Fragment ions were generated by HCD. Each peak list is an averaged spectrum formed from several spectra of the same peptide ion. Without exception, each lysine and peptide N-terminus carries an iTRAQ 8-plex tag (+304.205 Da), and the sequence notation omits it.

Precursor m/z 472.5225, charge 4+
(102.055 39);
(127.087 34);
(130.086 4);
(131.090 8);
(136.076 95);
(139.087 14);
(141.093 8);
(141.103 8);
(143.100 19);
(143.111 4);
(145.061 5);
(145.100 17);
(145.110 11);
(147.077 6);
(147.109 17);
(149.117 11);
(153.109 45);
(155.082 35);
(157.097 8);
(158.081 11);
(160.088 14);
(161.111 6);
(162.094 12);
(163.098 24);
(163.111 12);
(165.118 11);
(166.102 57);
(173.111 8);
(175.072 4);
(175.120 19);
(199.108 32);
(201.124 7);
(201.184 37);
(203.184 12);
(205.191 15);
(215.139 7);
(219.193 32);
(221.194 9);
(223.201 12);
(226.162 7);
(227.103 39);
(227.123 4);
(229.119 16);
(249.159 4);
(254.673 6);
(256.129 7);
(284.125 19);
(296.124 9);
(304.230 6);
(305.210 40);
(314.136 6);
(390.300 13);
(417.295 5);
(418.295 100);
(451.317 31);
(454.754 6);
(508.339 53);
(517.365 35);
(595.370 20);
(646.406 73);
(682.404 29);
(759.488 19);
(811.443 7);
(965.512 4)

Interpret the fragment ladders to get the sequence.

The precursor appears at m/z 472.5225 with charge 4+; its neutral mass is 1886.061 Da.

y ions, from the C-terminus, starting at water plus a proton (19.018):
y1 451.317: +432.299 = K(+304.21)
y2 508.339: +57.022 = G
y3 595.370: +87.031 = S
y4 682.404: +87.034 = S
y5 811.443: +129.039 = E
y7 965.512: +154.069 = possibly G + P
From the final y ion to the whole peptide (MH+): 921.56 = an unresolved gap

With a proton (1.007) as the starting point, the b ladder from the N-terminus reads:
b1 418.295: +417.288 = L/I with the terminal +304.21
b2 517.365: +99.070 = V
b3 646.406: +129.041 = E
b4 759.488: +113.082 = L/I

The complement of y 965.512 lies 163.08 from b 759.488: Y

So far the sequence reads LVELY[154.069 Da]ESSGK, with masses in place of the unread parts. Any L could be I.

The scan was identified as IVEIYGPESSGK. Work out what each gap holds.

Gap 154.069 -> GP (154.074)
The peptide's calculated mass is 1886.061 Da.

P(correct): 99%
Assigned peaks:
E immonium: 102.055
Y immonium: 136.076
y1^2+: 226.162
y2^2+: 254.673
int(GPE): 284.125
int(PES-H2O): 296.124
cleaved tag: 305.210
int(PES): 314.136
a1: 390.300
b1: 418.295
y1: 451.317
y6^2+: 454.754
y2: 508.339
b2: 517.365
y3: 595.370
b3: 646.406
y4: 682.404
b4: 759.488
y5: 811.443
y7: 965.512